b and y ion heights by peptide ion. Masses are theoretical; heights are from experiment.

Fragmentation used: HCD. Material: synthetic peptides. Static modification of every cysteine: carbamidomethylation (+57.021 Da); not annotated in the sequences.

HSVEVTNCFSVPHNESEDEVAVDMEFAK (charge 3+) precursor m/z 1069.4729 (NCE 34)
147.1128 (282) = y1;
218.1499 (360) = y2;
225.0982 (1000) = b2;
365.2183 (509) = y3;
453.2092 (364) = b4;
552.2776 (229) = b5;
625.3014 (326) = y5;
973.9255 (284) = y17²⁺;
1598.6891 (239) = y14

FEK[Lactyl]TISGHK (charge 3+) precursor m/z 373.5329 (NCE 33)
147.1128 (1000) = y1;
277.1183 (71) = b2;
284.1717 (158) = y2;
341.1932 (124) = y3;
428.2252 (510) = y4;
477.2344 (189) = b3;
541.3093 (94) = y5;
578.2820 (41) = b4;
642.3569 (109) = y6

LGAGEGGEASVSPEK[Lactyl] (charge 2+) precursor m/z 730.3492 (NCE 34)
171.1128 (13) = b2;
219.1339 (18) = y1;
242.1499 (602) = b3;
348.1765 (1000) = y2;
488.2351 (22) = y9²⁺;
671.2995 (55) = b8;
742.3366 (53) = b9;
829.3687 (104) = b10

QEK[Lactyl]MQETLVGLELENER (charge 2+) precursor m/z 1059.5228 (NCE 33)
175.1190 (271) = y1;
258.1085 (258) = b2;
418.2045 (80) = y3;
458.2245 (462) = b3;
547.2471 (132) = y4;
589.2650 (88) = b4;
660.3311 (247) = y5;
789.3737 (214) = y6;
902.4578 (121) = y7;
959.4792 (1000) = y8;
1058.5476 (429) = y9;
1171.6317 (174) = y10;
1272.6794 (386) = y11;
1401.7220 (383) = y12;
1529.7805 (250) = y13;
1660.8210 (186) = y14;
1860.9371 (109) = y15

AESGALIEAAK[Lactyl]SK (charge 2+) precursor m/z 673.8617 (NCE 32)
147.1128 (553) = y1;
201.0870 (824) = b2;
234.1448 (281) = y2;
288.1190 (251) = b3;
345.1405 (88) = b4;
416.1776 (300) = b5;
434.2609 (208) = y3;
466.2766 (37) = y8²⁺;
505.2980 (160) = y4;
529.2617 (432) = b6;
557.2930 (22) = b11²⁺;
576.3351 (382) = y5;
642.3457 (127) = b7;
705.3777 (728) = y6;
771.3883 (25) = b8;
818.4618 (1000) = y7;
931.5459 (398) = y8;
1002.5830 (112) = y9;
1059.6045 (135) = y10;
1113.5786 (71) = b11;
1146.6365 (364) = y11